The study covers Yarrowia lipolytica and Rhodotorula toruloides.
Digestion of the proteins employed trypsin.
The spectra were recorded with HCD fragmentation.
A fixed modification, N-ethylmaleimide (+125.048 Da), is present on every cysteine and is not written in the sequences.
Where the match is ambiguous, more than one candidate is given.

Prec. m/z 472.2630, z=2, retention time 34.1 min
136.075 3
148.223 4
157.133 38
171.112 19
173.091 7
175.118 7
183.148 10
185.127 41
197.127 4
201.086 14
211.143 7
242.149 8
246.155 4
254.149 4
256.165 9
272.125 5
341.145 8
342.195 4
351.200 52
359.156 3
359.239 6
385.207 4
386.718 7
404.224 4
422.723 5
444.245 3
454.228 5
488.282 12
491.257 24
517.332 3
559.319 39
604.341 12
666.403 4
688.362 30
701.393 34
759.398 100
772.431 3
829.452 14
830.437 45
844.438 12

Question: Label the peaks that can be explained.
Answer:
157.133 a2
173.091 internal AE-CO
175.118 y1
185.127 b2
201.086 internal AE
246.155 y2
256.165 b3
272.125 internal AAE
359.239 y3
385.207 b4
488.282 y4
559.319 y5
688.362 y6
759.398 y7
830.437 y8

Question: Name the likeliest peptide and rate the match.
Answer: LAAEAELAR 0.99
Probably co-isolated: LGAPLSSAAR/2 at m/z 471.77, with b2 171.112, b3 242.149, y4 404.224, y5 491.257, y6 604.341, y7 701.393, y8 772.431, y9 829.452